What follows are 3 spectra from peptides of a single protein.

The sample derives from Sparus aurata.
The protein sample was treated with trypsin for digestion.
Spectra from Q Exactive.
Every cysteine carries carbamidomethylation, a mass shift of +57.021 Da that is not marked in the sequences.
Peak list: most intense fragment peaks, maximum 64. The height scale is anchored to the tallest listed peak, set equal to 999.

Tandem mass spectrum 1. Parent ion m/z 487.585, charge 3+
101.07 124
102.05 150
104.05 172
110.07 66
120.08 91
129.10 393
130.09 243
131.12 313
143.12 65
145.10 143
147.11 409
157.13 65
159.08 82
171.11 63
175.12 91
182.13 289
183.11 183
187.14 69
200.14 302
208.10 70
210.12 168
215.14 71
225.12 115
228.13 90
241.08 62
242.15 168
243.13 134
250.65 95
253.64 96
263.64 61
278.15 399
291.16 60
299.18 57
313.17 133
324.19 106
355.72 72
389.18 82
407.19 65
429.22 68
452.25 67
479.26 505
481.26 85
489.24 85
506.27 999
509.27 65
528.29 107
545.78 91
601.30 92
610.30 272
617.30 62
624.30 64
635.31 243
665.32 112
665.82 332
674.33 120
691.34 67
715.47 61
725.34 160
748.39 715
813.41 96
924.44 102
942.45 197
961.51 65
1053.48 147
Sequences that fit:
* LQEEGDRLIEMK - near certain, 99%
Ions assigned:
101.07  imm Q
102.05  imm E
104.05  imm M
129.10  y1-H2O
130.09  y1-NH3
147.11  y1
225.12  b2-NH3
242.15  b2
278.15  y2
389.18  y3-H2O
407.19  y3
481.26  y8++
545.78  y9++
601.30  y10-H2O++
610.30  y10++
665.32  y11-H2O++
665.82  y11-NH3++
674.33  y11++
924.44  b8-NH3
961.51  y8

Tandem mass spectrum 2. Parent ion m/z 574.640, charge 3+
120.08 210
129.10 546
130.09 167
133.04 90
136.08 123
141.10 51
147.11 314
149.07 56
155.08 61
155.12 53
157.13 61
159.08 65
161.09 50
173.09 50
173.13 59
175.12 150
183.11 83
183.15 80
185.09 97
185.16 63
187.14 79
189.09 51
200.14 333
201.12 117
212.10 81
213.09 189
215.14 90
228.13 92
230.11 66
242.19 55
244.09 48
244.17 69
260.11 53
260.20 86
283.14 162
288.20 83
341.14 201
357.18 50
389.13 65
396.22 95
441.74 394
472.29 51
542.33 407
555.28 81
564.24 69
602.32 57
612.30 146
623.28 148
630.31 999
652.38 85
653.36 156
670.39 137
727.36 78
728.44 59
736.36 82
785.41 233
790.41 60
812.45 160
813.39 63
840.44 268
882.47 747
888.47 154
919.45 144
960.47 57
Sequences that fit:
* KLSEDGPIPDQPNAIK - near certain, 99%
Ions assigned:
129.10  y1-H2O
130.09  y1-NH3
147.11  y1
155.08  internal GP
173.13  internal LS-CO
183.11  internal LS-H2O
185.09  internal PD-CO
201.12  internal LS
212.10  internal PN
213.09  internal PD
242.19  b2
244.09  internal DQ
260.20  y2
283.14  internal PNA
341.14  internal PDQ
389.13  internal SEDG
396.22  internal PNAI
441.74  y8++
542.33  y5
555.28  b5-H2O
602.32  a6
612.30  b6-H2O
623.28  internal PDQPNA
630.31  b6
653.36  y6-NH3
670.39  y6
727.36  b7
785.41  y7
812.45  a8
840.44  b8
882.47  y8

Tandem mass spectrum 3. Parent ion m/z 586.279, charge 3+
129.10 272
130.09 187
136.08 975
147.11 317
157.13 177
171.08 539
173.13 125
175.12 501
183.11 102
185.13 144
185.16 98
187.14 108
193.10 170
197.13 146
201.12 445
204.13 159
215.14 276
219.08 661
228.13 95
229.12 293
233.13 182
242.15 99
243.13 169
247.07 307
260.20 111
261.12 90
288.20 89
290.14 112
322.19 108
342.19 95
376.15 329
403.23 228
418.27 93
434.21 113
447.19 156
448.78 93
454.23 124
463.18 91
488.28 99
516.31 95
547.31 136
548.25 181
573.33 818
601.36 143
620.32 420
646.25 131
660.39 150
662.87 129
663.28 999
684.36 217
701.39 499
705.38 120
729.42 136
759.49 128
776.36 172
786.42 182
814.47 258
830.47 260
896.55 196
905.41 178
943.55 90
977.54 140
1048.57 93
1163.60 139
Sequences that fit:
* DMSPYDAYLQGLIDR - near certain, 99%
Ions assigned:
136.08  imm Y
175.12  y1
219.08  a2
247.07  b2
290.14  y2
342.19  y6-H2O++
376.15  internal PYD
403.23  y3
447.19  internal PYDA
463.18  internal SPYD
516.31  y4
573.33  y5
684.36  y6-NH3
701.39  y6
814.47  y7
977.54  y8
1048.57  y9
1163.60  y10
Further peaks fit a co-eluting peptide: RYNNDLELEDAIHTAILTLK, 4+, precursor 586.32. Ions: y1 147.11, y2 260.20, b3 434.21, b4 548.25, b5 663.28, y7 759.49, b6 776.36, y8 896.55, b7 905.41

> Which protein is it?
Envoplakin a (evpla, A0A671YGU6).